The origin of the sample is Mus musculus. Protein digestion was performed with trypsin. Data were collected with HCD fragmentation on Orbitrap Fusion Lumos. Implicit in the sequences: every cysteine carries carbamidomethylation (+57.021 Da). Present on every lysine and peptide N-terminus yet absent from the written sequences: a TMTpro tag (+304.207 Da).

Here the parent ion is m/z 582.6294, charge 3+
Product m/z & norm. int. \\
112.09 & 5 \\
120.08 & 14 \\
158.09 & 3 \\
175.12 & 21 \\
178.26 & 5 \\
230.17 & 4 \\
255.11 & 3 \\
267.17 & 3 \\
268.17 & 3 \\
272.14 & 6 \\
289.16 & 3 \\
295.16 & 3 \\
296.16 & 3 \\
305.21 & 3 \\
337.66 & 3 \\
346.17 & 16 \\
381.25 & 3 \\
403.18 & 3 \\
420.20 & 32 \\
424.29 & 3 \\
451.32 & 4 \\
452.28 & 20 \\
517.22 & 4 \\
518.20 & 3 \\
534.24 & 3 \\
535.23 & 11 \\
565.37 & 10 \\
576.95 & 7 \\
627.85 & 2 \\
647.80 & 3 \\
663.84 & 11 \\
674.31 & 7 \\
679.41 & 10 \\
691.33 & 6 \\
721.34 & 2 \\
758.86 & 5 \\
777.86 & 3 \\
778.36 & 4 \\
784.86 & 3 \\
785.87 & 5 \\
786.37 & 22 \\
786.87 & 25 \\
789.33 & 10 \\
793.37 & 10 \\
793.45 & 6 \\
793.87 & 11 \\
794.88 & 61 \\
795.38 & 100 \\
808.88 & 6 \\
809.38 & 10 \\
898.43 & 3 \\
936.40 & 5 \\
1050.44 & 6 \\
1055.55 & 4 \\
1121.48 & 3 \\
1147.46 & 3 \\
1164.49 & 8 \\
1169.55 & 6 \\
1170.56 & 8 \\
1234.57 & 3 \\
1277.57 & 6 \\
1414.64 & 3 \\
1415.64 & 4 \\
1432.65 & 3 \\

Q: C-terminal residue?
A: R = arginine.

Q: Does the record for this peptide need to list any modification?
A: None to report.

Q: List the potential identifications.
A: FLNNFDRDMNR (0.99)

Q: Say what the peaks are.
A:
mz,ion
112.09,Imm-R-NH3
120.08,Imm-F
158.09,y1-NH3
175.12,y1
272.14,y2-NH3
289.16,y2
305.21,intact tag
337.66,y5-NH3^2
346.17,y5^2
403.18,y3-NH3
420.20,y3
424.29,a1
452.28,b1
517.22,y4-H2O
518.20,y4-NH3
534.24,y8^2
535.23,y4
565.37,b2
576.95,p-NH3^3
647.80,y10^2
663.84,b8^2
674.31,y5-NH3
679.41,b3
691.33,y5
789.33,y6-NH3
793.45,b4
936.40,y7-NH3
1050.44,y8-NH3
1055.55,b6
1164.49,y9-NH3
1277.57,y10-NH3